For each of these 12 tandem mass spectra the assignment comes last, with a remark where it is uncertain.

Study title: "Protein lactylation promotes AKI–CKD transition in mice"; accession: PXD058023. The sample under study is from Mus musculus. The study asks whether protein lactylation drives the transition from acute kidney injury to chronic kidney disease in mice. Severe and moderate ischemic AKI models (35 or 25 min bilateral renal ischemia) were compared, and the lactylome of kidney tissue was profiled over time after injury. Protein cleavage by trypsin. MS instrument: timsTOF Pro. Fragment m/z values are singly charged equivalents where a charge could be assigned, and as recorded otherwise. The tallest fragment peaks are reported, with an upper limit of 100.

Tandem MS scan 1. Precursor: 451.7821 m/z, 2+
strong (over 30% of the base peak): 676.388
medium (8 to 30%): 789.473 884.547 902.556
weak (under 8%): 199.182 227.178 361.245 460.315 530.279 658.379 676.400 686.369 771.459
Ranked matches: {"LLSEVK(hib)K": "90%"}
Monoisotopic mass: 901.5484 Da
Observed mass: 901.550 Da
Residues whose order the peaks leave open: S3-E4, K6-K7
Assigned peaks: 361.25 y2, 460.32 y3, 676.39 y5, 789.47 y6, 227.18 b2, 658.38 y5-H2O, 771.46 y6-H2O, 199.18 a2, 902.56 precursor, 530.28 SEVK(hib) internal

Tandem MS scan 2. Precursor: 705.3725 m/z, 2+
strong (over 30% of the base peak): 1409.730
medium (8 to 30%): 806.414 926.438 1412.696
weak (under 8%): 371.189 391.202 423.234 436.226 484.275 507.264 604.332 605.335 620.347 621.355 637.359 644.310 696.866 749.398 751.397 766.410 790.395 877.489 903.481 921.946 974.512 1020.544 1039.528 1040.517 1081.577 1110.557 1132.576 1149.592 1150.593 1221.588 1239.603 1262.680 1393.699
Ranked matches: {"FLEK(hib)GELANFR": "90%"}
Monoisotopic mass: 1408.7351 Da
Observed mass: 1408.730 Da
Residues whose order the peaks leave open: N9-R11
Assigned peaks: 436.23 y3, 507.26 y4, 620.35 y5, 749.40 y6, 806.41 y7, 1020.54 y8, 1149.59 y9, 1262.68 y10, 604.33 b4, 790.40 b6, 903.48 b7, 974.51 b8, 1132.58 y9-NH3, 696.87 precursor-NH3++, 1409.73 precursor, 1150.59 y9 iso1

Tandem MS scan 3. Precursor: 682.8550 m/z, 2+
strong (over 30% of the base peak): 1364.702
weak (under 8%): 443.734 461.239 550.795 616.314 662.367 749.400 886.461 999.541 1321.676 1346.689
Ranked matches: {"YTTLHSK(hib)C(cam)IR": "85%"}
Monoisotopic mass: 1363.6918 Da
Observed mass: 1363.695 Da
Residues whose order the peaks leave open: Y1-T2, K7-R10
Assigned peaks: 662.37 y4, 749.40 y5, 886.46 y6, 443.73 y6++, 999.54 y7, 550.80 y8++, 616.31 b5, 461.24 b4-H2O, 1364.70 precursor

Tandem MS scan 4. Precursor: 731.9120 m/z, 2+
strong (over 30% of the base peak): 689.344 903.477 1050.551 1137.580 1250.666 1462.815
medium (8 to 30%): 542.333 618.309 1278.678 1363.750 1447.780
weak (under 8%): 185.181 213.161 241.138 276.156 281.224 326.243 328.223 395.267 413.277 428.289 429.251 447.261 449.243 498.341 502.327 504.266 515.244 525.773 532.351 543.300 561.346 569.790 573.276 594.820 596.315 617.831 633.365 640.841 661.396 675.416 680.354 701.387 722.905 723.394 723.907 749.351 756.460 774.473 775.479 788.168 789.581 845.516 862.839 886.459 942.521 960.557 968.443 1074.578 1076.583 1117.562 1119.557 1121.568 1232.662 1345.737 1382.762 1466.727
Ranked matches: {"VLISFK(hib)ANDIEK": "90%"}
Monoisotopic mass: 1461.8079 Da
Observed mass: 1461.809 Da
Residues whose order the peaks leave open: E11-K12
Assigned peaks: 276.16 y2, 504.27 y4, 618.31 y5, 689.34 y6, 903.48 y7, 1050.55 y8, 525.77 y8++, 1137.58 y9, 1250.67 y10, 1363.75 y11, 213.16 b2, 326.24 b3, 413.28 b4, 774.47 b6, 845.52 b7, 1074.58 b9, 886.46 y7-NH3, 1119.56 y9-H2O, 1232.66 y10-H2O, 1345.74 y11-H2O, 395.27 b4-H2O, 542.33 b5-H2O, 756.46 b6-H2O, 942.52 b8-NH3, 722.91 precursor-H2O++, 723.39 precursor-NH3++, 1462.82 precursor, 449.24 SFK(hib) internal, 515.24 K(hib)AND internal

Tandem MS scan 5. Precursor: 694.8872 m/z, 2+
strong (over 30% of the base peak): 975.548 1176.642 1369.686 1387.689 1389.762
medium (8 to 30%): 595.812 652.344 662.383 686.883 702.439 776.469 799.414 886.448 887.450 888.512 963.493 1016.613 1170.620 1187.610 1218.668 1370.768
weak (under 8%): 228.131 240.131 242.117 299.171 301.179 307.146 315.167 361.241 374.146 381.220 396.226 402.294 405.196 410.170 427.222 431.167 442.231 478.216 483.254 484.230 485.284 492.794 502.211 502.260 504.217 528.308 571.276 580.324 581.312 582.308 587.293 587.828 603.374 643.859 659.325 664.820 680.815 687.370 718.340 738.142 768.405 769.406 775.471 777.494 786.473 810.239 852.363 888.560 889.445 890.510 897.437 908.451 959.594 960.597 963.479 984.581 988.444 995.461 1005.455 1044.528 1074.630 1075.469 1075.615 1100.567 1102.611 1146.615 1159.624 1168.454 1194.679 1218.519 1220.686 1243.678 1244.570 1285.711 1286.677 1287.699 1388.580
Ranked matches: {"AVGSVSWVELK(hib)K": "65%", "AVGSVSWVELKK(hib)": "25%"}
The fragments leave the site open.
Observed mass: 1387.760 Da
Assigned peaks (first sequence): 361.24 y2, 603.37 y4, 702.44 y5, 888.51 y6, 975.55 y7, 1074.63 y8, 1218.67 y10, 228.13 b3, 315.17 b4, 396.23 b5-H2O, 483.25 b6-H2O, 768.41 b8-H2O, 897.44 b9-H2O

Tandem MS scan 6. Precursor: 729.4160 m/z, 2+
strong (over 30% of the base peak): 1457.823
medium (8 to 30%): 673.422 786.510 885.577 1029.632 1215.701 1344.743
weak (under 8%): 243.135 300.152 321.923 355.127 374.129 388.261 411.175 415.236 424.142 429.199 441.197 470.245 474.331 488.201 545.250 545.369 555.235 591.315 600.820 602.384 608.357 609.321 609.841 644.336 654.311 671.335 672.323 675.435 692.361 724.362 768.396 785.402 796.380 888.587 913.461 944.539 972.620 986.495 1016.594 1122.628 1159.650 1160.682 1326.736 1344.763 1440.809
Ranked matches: {"IEGEGSVLQAK(hib)LK": "90%"}
Monoisotopic mass: 1456.8137 Da
Observed mass: 1456.817 Da
Residues whose order the peaks leave open: K11-K13
Assigned peaks: 474.33 y3, 545.37 y4, 673.42 y5, 786.51 y6, 885.58 y7, 972.62 y8, 1029.63 y9, 1215.70 y11, 608.36 y11++, 1344.74 y12, 243.14 b2, 300.15 b3, 429.20 b4, 672.32 b7, 785.40 b8, 913.46 b9, 1326.74 y12-H2O, 555.24 b6-H2O, 654.31 b7-H2O, 591.32 b11-NH3++, 1457.82 precursor

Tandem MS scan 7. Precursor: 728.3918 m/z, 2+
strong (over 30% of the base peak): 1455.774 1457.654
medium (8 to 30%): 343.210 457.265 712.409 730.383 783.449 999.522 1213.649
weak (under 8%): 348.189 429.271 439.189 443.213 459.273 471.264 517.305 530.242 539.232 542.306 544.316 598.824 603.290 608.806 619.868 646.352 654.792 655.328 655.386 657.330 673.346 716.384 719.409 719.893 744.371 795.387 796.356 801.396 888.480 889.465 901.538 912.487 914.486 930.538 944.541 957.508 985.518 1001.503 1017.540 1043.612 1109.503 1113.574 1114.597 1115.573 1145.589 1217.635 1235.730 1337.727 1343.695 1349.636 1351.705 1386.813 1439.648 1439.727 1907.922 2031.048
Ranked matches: {"LEK(hib)SEAGLAGAPAR": "90%"}
Monoisotopic mass: 1454.7729 Da
Observed mass: 1454.769 Da
Residues whose order the peaks leave open: L1-E2, G10-A11, P12-R14
Assigned peaks: 343.21 y3, 471.26 y5, 542.31 y6, 655.39 y7, 712.41 y8, 783.45 y9, 912.49 y10, 999.52 y11, 1213.65 y12, 457.27 b3, 673.35 b5, 744.37 b6, 801.40 b7, 914.49 b8, 985.52 b9, 1113.57 b11, 348.19 y8-NH3++, 598.82 y12-NH3++, 655.33 b5-H2O, 429.27 a3, 716.38 a6, 1455.77 precursor

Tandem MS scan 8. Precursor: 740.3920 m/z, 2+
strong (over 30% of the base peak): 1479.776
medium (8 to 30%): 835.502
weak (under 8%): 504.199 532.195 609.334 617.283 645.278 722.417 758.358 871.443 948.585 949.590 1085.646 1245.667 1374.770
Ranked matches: {"AYC(cam)HILLGK(hib)YR": "85%"}
Monoisotopic mass: 1478.7704 Da
Observed mass: 1478.769 Da
Residues whose order the peaks leave open: A1-Y2, G8-R11
Assigned peaks: 609.33 y4, 722.42 y5, 835.50 y6, 948.59 y7, 1085.65 y8, 1245.67 y9, 532.20 b4, 645.28 b5, 758.36 b6, 871.44 b7, 504.20 a4, 617.28 a5, 1479.78 precursor

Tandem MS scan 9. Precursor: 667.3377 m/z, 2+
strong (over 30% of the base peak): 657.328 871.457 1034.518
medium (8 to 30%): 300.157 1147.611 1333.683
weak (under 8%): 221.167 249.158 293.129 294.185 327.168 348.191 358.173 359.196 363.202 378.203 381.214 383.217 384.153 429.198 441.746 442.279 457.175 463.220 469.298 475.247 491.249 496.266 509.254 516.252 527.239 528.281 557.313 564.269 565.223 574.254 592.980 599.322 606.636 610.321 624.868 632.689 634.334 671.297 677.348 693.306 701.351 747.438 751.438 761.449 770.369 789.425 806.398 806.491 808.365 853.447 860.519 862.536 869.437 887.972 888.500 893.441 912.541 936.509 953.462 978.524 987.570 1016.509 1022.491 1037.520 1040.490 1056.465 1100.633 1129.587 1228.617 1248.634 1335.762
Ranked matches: {"DAIYK(hib)EFSFK": "90%"}
Monoisotopic mass: 1332.6602 Da
Observed mass: 1332.661 Da
Residues whose order the peaks leave open: D1-A2, F9-K10
Assigned peaks: 294.19 y2, 381.21 y3, 528.28 y4, 657.33 y5, 871.46 y6, 1034.52 y7, 1147.61 y8, 300.16 b3, 463.22 b4, 677.35 b5, 806.40 b6, 953.46 b7, 1040.49 b8, 363.20 y3-H2O, 853.45 y6-H2O, 1016.51 y7-H2O, 509.25 y7-NH3++, 1129.59 y8-H2O, 1022.49 b8-H2O, 348.19 AIY internal, 378.20 YK(hib) internal, 491.25 K(hib)EF internal

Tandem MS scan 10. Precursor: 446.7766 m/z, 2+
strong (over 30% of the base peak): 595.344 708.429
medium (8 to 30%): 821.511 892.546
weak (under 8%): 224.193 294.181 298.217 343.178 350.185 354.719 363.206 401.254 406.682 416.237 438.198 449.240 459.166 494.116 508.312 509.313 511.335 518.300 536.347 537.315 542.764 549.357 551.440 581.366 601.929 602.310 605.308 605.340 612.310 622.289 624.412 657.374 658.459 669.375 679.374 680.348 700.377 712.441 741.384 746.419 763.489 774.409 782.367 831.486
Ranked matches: {"ALLSK(hib)FK": "90%"}
Monoisotopic mass: 891.5430 Da
Observed mass: 891.539 Da
Residues whose order the peaks leave open: F6-K7
Assigned peaks: 294.18 y2, 508.31 y3, 595.34 y4, 708.43 y5, 354.72 y5++, 821.51 y6, 581.37 b5-H2O, 892.55 precursor, 449.24 SK(hib)F internal

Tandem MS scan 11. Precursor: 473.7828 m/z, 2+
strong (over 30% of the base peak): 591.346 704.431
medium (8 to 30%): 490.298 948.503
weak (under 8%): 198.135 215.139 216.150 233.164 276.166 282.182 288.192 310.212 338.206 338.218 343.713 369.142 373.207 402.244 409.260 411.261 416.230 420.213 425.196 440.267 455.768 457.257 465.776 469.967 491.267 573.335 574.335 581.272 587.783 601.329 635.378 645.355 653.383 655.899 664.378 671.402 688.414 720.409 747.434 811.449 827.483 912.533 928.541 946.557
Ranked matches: {"EILTK(hib)TR": "90%"}
Monoisotopic mass: 945.5495 Da
Observed mass: 945.551 Da
Residues whose order the peaks leave open: T6-R7
Assigned peaks: 276.17 y2, 490.30 y3, 591.35 y4, 704.43 y5, 409.26 y6++, 671.40 b5, 573.34 y4-H2O, 343.71 y5-H2O++, 338.21 b3-H2O, 653.38 b5-H2O, 215.14 a2, 946.56 precursor

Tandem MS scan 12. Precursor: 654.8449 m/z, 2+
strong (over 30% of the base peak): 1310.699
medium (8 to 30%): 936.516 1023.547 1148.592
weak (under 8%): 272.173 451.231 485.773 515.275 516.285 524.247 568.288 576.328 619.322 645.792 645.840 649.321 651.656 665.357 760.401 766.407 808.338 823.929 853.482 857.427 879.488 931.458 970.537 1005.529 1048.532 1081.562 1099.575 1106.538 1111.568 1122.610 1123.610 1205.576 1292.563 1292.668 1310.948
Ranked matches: {"GEVSGLTK(hib)EFR": "90%"}
Monoisotopic mass: 1307.6721 Da
Observed mass: 1307.675 Da
Residues whose order the peaks leave open: G1-E2, E9-R11
Assigned peaks: 451.23 y3, 665.36 y4, 766.41 y5, 879.49 y6, 936.52 y7, 1023.55 y8, 1122.61 y9, 1005.53 y8-H2O, 645.84 precursor-H2O++, 1123.61 y9 iso1